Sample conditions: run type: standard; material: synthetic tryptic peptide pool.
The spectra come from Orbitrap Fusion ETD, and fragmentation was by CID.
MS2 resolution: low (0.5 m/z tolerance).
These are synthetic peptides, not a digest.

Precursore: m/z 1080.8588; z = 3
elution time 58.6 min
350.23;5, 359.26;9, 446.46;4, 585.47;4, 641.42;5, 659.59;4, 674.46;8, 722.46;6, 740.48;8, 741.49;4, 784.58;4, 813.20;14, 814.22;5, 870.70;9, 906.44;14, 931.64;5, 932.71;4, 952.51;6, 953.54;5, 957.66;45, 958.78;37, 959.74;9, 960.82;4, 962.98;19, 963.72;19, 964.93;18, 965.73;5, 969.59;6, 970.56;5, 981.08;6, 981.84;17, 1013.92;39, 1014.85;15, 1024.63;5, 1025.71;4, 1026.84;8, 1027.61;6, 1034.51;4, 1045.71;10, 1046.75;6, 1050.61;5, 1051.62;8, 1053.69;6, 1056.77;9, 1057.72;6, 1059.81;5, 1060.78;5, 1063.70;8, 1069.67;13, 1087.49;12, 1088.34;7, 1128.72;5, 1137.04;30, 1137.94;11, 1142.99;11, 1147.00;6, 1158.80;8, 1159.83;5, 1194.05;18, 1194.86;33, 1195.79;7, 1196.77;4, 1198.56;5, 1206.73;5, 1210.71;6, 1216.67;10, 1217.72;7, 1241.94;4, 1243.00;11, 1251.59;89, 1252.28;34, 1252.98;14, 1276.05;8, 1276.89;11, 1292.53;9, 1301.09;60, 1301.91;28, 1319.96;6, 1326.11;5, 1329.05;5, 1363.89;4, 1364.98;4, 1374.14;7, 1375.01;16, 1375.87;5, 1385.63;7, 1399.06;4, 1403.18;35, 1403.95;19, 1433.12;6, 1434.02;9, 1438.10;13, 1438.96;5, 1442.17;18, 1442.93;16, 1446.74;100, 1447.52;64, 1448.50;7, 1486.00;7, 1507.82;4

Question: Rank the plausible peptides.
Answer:
* YWSGFVNDVFTNADNFGIHVPADLDVTVK: very high, 99%

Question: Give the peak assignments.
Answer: 446.46 y4 | 674.46 y6 | 957.66 y9 | 1056.77 y10 | 1363.89 y13 | 813.20 y15 2+ | 870.70 y16 2+ | 906.44 y17 2+ | 962.98 y18 2+ | 1013.92 y19 2+ | 1087.49 y20 2+ | 1137.04 y21 2+ | 1194.05 y22 2+ | 1251.59 y23 2+ | 1301.09 y24 2+ | 1374.14 y25 2+ | 1403.18 y26 2+ | 350.23 b2 | 641.42 b5 | 740.48 b6 | 969.59 b8 | 1024.63 b18 2+ | 1142.99 b20 2+ | 1198.56 b10-NH3 | 741.49 b6 iso1 | 970.56 b8 iso1 | 1057.72 y10 iso1 | 1364.98 y13 iso1

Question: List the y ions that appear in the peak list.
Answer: y4, y6, y9, y10, y13, y15, y16, y17, y18, y19, y20, y21, y22, y23, y24, y25 and y26.